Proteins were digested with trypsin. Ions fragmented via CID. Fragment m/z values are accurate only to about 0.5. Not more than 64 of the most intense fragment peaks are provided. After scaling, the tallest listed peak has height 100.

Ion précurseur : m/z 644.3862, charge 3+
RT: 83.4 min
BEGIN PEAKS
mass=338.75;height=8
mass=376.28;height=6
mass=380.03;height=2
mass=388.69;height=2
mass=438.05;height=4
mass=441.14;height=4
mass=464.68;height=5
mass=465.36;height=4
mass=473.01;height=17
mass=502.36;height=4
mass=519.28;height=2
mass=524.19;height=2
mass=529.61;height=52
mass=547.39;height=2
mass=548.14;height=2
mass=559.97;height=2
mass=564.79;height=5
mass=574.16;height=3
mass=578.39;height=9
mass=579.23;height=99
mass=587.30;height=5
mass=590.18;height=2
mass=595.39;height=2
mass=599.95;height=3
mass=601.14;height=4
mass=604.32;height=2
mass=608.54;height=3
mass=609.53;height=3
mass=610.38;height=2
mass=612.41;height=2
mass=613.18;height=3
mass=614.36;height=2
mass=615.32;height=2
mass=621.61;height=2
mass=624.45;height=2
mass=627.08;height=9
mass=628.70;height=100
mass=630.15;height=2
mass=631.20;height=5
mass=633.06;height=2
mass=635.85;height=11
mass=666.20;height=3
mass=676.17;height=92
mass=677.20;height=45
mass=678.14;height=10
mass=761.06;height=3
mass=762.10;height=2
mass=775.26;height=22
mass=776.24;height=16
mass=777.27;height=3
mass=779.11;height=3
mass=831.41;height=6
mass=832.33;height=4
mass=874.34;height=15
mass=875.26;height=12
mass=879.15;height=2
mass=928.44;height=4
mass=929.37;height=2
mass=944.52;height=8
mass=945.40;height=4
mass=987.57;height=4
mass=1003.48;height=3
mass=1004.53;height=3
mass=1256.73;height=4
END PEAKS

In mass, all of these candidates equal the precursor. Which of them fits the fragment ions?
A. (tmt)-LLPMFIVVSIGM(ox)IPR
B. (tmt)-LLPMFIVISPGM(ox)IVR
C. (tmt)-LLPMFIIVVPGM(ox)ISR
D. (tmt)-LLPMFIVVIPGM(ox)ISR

Choice C, (tmt)-LLPMFIIVVPGM(ox)ISR. Matched b and y ions by option: 4 for A, 6 for B, 11 for C and 7 for D.

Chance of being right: 0.95
What each peak is: b9 2+ = 628.70, y5 = 579.23, y6 = 676.17, b7 2+ = 529.61, y6 13C = 677.20, y7 = 775.26, b6 2+ = 473.01, y8 = 874.34, b6 = 944.52, b5 = 831.41, b6 13C = 945.40, y9 = 987.57, y11 2+ = 624.45